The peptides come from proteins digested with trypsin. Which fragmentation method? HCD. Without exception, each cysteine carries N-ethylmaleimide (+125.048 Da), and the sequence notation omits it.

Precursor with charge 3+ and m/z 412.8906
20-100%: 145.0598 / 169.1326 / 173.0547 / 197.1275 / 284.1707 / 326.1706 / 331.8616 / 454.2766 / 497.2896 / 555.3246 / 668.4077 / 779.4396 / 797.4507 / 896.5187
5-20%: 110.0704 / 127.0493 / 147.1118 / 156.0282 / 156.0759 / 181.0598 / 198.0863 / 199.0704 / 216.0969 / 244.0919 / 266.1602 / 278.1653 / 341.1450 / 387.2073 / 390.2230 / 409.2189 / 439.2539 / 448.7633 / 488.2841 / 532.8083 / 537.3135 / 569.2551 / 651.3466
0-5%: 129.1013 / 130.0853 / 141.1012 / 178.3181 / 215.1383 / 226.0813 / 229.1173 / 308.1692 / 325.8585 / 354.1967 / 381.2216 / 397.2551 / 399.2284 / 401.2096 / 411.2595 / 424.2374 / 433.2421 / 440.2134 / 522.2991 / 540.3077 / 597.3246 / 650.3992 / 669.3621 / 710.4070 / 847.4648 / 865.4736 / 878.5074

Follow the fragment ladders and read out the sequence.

Neutral precursor mass: 1235.650 Da, from m/z 412.8906 at charge 3+.

The y-ion series, read from the C-terminus, with a start of 19.018 (water plus a proton):
y1 147.1118: +128.0940 = K
y2 284.1707: +137.0589 = H
y3 397.2551: +113.0844 = L/I
y4 454.2766: +57.0215 = G
y5 555.3246: +101.0480 = T
y6 668.4077: +113.0831 = L/I
y7 797.4507: +129.0430 = E
y8 896.5187: +99.0680 = V
Between the last y ion and the whole peptide (MH+): 340.14 = residues not identified by this step

The b ions, taken from the N-terminus, build up from a proton (1.007):
b2 173.0547: +172.0474 = a mass that would fit D + G
b3 244.0919: +71.0372 = A
b4 341.1450: +97.0531 = P
b5 440.2134: +99.0684 = V
b6 569.2551: +129.0417 = E

Together the steps give (172.0474 Da)APVELTGLHK, with each open stretch written as its mass. Each L may be isoleucine.

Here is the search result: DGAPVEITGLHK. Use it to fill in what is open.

172.0474: DG, 172.048 by calculation
Peptide mass: 1235.651 Da (calculated).

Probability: 0.99
Peak labels:
497.29	y9++
797.45	y7
173.05	b2
169.13	int. PV-CO
555.32	y5
326.17	int. PVE
331.86	y9+++
197.13	int. PV
896.52	y8
668.41	y6
145.06	a2
284.17	y2
454.28	y4
779.44	y7-H2O
244.09	b3
110.07	imm. H
488.28	y9-H2O++
266.16	y2-H2O
439.25	int. PVEI
448.76	y8++
532.81	y10++
216.10	a3
390.22	y7-H2O++
278.17	y5++
147.11	y1
409.22	int. TGLH
569.26	b6
537.31	y5-H2O
341.15	b4
308.17	int. GLH
229.12	int. VE
878.51	y8-H2O
440.21	b5
650.40	y6-H2O
397.26	y3
130.09	y1-NH3
597.32	int. PVEITG
129.10	y1-H2O
226.08	b3-H2O
215.14	int. IT
399.23	y7++